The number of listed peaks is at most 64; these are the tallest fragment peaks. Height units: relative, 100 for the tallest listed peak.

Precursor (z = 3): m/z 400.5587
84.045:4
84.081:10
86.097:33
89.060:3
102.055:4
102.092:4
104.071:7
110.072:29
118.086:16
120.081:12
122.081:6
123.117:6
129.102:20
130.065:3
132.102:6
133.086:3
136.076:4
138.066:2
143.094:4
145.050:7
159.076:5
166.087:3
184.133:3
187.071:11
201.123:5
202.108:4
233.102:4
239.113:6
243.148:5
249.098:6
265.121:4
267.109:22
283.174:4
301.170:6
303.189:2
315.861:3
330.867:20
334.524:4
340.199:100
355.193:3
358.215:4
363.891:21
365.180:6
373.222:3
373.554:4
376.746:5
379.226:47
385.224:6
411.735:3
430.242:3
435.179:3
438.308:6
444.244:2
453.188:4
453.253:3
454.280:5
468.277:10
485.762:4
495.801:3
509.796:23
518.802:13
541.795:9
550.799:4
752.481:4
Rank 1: HEWKKLIM(+15.99)V
Estimated probability: 0.99
Not ruled out: nothing close
Modifications: oxidation on M8
Formula: C56H90N14O13S
Precursor mass error: +0.8 ppm
Bond coverage: 6 of 8
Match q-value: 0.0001
Source protein: Ribonuclease T2 (RNASET2, O00584)
Precursor neutral mass: 1198.654 Da
Residues whose order the peaks leave open: H1-E2
Identified fragments: 379.226 [prec-CH4SO³⁺], 86.097 [imm. L/I], 110.072 [imm. H], 267.109 [b2], 118.086 [y1], 468.277 [b7²⁺], 84.081 [imm. K-NH3], 541.795 [b8²⁺], 249.098 [b2-H2O], 239.113 [a2], 201.123 [y2-CH4SO], 453.188 [b3], 102.055 [imm. E], 265.121 [y2], 84.045 [imm. E-H2O], 355.193 [b5²⁺], 411.735 [b6²⁺], 435.179 [b3-H2O]

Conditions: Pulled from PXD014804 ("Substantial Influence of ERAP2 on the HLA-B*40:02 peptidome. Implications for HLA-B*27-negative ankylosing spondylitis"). Organism of origin: Homo sapiens. The study asks how the aminopeptidase ERAP2 shapes the peptide repertoire presented by HLA-B*40:02, an MHC class I allele linked to ankylosing spondylitis. HLA-B*40:02-bound peptides from wild-type and CRISPR ERAP2-knockout C1R-B*40:02 transfectant cells were compared by label-free quantitative LC-MS/MS, with three independent preparations per cell line. The experiment did not involve protease digestion of the sample. Mass spectrometer Q Exactive, fragmentation HCD.